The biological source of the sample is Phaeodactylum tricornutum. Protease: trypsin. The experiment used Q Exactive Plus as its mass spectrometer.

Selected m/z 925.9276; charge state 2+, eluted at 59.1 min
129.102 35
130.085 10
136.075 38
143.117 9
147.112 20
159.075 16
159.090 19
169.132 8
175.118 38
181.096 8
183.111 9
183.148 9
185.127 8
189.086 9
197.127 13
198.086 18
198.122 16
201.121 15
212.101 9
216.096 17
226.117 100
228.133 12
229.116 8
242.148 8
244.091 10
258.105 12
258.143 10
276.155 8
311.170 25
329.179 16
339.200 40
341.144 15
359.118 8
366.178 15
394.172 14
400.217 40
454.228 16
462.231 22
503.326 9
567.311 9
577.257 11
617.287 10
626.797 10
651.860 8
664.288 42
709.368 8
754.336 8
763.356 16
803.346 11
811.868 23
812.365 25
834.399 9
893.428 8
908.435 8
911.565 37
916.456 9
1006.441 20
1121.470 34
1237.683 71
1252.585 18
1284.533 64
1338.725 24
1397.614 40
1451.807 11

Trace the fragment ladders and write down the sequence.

The precursor at m/z 925.9276 with charge 2+ has a neutral mass of 1849.841 Da.

y series, reading in from the C-terminus, initial value water plus a proton (19.018):
y1 147.112: +128.094 = K
y2 276.155: +129.043 = E
y3 462.231: +186.076 = W
y4 577.257: +115.026 = D
y5 664.288: +87.031 = S
y6 763.356: +99.068 = V
y7 834.399: +71.043 = A
y8 1006.441: +172.042 = D(+57.02)
y9 1121.470: +115.029 = D
y10 1284.533: +163.063 = Y
y11 1397.614: +113.081 = L/I
From the final y ion to the full peptide (MH+): 453.23 = a stretch that the mass alone does not identify

The b ladder begins at 1.007 (a proton) and is read from the N-terminus:
b2 229.116: +228.109 = possibly D + L/I, or E + V, or M + P (order not shown)
b4 454.228: +225.112 = possibly P + Q (order not shown)
b5 567.311: +113.083 = L/I

Result: {228.109}{225.112}LYDD[+57.0215]AVSDWEK, incomplete where a mass is shown. I and L are not distinguished.

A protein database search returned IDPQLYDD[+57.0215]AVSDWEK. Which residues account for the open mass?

The gap of 228.109 is ID, calculated 228.111.
The gap of 225.112 is PQ, calculated 225.111.
Peptide mass: 1849.837 Da (calculated).

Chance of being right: 0.90
Peak labels: 147.112 (y1), 276.155 (y2), 462.231 (y3), 577.257 (y4), 664.288 (y5), 763.356 (y6), 834.399 (y7), 1006.441 (y8), 1121.470 (y9), 1284.533 (y10), 1397.614 (y11), 811.868 (y13++), 229.116 (b2), 454.228 (b4), 567.311 (b5), 129.102 (y1-H2O), 130.085 (y1-NH3), 258.143 (y2-H2O), 754.336 (y12-H2O++), 803.346 (y13-NH3++), 201.121 (a2), 339.200 (internal PQL), 341.144 (internal DPQ), 359.118 (internal DD[+57.0215]A), 617.287 (internal PQLYD), 136.075 (immonium Y), 159.090 (immonium W), 812.365 (y13++ 13C)